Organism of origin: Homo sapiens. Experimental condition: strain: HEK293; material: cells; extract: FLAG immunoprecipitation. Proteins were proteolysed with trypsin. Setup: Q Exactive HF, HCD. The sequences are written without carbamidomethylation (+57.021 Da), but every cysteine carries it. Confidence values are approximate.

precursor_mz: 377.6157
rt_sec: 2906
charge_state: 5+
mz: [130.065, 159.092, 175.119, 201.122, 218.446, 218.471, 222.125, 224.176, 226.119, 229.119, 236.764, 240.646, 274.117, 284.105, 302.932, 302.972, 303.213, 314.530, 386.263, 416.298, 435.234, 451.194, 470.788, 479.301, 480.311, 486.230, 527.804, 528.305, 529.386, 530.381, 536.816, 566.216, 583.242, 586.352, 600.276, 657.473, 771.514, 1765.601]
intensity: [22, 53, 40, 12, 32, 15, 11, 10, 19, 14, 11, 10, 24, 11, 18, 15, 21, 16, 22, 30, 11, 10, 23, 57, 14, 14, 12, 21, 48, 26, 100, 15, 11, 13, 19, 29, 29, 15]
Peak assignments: 175.12 -> y1 +R | 303.21 -> y2 +K | 416.30 -> y3 +I | 529.39 -> y4 +L | 657.47 -> y5 +K | 771.51 -> y6 +N | 386.26 -> y6^2 | 479.30 -> y7^2 +W | 536.82 -> y8^2 +D | 586.35 -> y9^2 +V | 229.12 -> b2 +LD | 470.79 -> y7-17^2 | 527.80 -> y8-18^2 | 528.31 -> y8-17^2 | 201.12 -> a2 | 486.23 -> int. DNKQ | 159.09 -> Imm-W
Call: LDNKQNVDWNKLIKR [very high]
Calculated mass: 1883.0377 Da
Share of listed intensity explained: 62%
Cleavages seen: 10 of 14
Source protein: Histone acetyltransferase KAT6A (KAT6A, Q92794)
Location: 91-105
Observed mass: 1883.042 Da
Order not shown by the fragments: L1-D2, N3-N6